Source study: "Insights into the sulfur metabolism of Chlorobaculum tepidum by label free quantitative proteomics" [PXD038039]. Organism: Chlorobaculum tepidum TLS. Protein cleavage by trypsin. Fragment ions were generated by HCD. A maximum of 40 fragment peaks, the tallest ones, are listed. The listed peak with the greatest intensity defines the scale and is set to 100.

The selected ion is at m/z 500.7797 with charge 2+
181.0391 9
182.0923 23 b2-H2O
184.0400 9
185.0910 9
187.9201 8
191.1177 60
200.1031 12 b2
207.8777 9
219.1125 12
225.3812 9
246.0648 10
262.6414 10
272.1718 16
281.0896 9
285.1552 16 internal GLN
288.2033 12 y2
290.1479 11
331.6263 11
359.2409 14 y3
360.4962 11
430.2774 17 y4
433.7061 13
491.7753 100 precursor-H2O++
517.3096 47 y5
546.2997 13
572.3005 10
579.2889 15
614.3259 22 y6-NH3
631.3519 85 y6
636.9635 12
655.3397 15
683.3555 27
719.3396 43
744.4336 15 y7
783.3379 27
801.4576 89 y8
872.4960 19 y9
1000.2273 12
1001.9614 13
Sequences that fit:
1. QAGLNSAALR (very high, 99%)
Modified residues: none
Molecular formula: C41H73N15O14
Calculated monoisotopic mass: 999.5461 Da
Precursor error: -1.3 ppm
From protein: ATP-dependent DNA helicase RecG (recG, Q8KC51)
Position in protein: 167-176
Organism: Chlorobaculum tepidum
Measured neutral mass: 999.545 Da